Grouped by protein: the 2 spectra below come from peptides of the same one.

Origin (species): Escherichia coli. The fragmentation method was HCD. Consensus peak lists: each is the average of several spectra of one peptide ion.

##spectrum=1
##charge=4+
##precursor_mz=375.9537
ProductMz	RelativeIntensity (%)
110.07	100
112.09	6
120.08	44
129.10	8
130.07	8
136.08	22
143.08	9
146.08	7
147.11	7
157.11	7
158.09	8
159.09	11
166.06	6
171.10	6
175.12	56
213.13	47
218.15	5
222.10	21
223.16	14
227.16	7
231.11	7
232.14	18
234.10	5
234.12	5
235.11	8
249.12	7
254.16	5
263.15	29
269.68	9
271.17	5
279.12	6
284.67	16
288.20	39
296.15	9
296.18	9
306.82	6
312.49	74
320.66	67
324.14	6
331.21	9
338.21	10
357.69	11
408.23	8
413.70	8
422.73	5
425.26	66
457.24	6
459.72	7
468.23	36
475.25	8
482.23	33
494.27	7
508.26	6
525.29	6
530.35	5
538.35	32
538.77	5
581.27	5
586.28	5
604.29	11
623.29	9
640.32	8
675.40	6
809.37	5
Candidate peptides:
- RRPDDWHLHLR | very strong, 99%
Fragment assignments:
imm H	110.07
b5++	320.66
y3+	425.26
y1+	175.12
y3++	213.13
y2+	288.20
b7++	482.23
y4+	538.35
b4++	263.15
imm W	159.09
y5++	338.21
internal WH-CO	296.15
b2-NH3+	296.18
b5-NH3+	623.29
y4++	269.68
y3-NH3+	408.23
b6++	413.70
y1-NH3+	158.09
b5+	640.32
b2++	157.11
imm R-NH3	112.09
y5+	675.40
internal WH	324.14
b4+	525.29
b4-NH3+	508.26
internal RP	254.16
y6-NH3++	422.73
y2-NH3+	271.17
b6-NH3+	809.37
y9-NH3++	586.28
b8++	538.77

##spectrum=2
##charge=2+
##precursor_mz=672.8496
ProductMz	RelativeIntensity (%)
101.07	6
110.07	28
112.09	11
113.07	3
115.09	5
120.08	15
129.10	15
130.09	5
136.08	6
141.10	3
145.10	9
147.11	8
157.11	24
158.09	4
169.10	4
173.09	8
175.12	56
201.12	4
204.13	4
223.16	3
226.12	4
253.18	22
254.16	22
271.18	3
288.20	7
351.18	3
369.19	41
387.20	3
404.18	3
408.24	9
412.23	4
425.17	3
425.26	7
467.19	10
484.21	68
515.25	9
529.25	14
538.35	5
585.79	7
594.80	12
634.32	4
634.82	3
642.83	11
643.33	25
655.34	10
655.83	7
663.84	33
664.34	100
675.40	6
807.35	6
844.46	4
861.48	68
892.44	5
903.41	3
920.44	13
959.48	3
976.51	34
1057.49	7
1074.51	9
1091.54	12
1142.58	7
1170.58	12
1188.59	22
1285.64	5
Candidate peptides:
- RPDDWHLHLR | very strong, 99%
Fragment assignments:
precursor-NH3++	664.34
b4+	484.21
y6+	861.48
y1+	175.12
b3+	369.19
y7+	976.51
precursor-H2O++	663.84
imm H	110.07
y1-H2O+	157.11
y9+	1188.59
b2+	254.16
b8++	529.25
b7+	920.44
y8+	1091.54
y9++	594.80
b9+	1170.58
imm R-NH3	112.09
b4-NH3+	467.19
y8-NH3+	1074.51
y3-NH3+	408.24
b8+	1057.49
y2+	288.20
y3+	425.26
a9+	1142.58
b9++	585.79
b6+	807.35
y5+	675.40
y4+	538.35
a7+	892.44
y6-NH3+	844.46
y1-NH3+	158.09
b3-H2O+	351.18
y7-NH3+	959.48
b7-NH3+	903.41
b6++	404.18
y2-NH3+	271.18

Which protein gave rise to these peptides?
Dihydroorotase (pyrC, P05020).

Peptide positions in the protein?
RRPDDWHLHLR (11-21), RPDDWHLHLR (12-21).

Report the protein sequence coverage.
The peptides cover 11 of the 348 residues, i.e. 3%.